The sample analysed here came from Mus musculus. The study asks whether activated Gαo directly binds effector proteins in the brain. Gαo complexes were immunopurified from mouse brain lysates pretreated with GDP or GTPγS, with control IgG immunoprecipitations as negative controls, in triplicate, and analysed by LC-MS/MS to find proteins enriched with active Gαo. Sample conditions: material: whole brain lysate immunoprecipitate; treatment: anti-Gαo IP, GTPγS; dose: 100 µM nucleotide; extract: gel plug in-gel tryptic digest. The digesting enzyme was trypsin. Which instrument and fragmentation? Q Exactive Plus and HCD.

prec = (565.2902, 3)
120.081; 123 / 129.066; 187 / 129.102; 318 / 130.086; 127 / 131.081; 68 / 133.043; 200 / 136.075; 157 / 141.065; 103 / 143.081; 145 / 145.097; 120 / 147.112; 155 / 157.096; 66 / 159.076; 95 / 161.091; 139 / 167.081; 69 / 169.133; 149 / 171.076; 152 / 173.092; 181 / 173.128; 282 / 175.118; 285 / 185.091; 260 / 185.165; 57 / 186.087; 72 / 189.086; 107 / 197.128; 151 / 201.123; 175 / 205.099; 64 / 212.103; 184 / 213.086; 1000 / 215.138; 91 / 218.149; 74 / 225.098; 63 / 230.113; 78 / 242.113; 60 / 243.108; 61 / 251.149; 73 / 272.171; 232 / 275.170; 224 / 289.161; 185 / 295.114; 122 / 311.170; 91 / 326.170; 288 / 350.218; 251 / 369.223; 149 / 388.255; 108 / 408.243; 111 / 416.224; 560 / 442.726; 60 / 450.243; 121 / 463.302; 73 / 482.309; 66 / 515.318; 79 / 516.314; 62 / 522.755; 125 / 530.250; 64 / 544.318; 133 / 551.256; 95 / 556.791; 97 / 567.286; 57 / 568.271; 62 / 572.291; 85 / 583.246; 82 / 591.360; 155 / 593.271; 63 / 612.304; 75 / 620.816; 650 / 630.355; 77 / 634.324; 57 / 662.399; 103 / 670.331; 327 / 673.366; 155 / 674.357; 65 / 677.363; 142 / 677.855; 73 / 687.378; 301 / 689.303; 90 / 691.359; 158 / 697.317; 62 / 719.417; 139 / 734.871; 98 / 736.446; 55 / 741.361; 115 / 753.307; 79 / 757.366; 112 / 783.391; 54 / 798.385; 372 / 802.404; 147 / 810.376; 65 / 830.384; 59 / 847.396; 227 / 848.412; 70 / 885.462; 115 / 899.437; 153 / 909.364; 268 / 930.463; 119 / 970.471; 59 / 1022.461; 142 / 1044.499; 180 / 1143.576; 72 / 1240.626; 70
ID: GAPDLPVNQEEKPGSR
How sure: secure, 99%
PTMs: none
Chemical formula: C71H116N22O26
Precursor error: +3.3 ppm
Intensity explained: 25%
Backbone bonds with an ion: 12 of 15
Taxon: Mus musculus
Observed mass: 1692.849 Da
Peak assignments: 175.12 = y(1), 416.22 = y(4), 544.32 = y(5), 673.37 = y(6), 802.40 = y(7), 930.46 = y(8), 1044.50 = y(9), 522.76 = y(9)²⁺, 1143.58 = y(10), 572.29 = y(10)²⁺, 1240.63 = y(11), 620.82 = y(11)²⁺, 677.36 = y(12)²⁺, 734.87 = y(13)²⁺, 783.39 = y(14)²⁺, 129.07 = b(2), 612.30 = y(11)-NH3²⁺, 242.11 = PGS internal, 311.17 = PVN internal, 326.17 = PDL internal, 568.27 = PVNQE internal, 697.32 = PVNQEE internal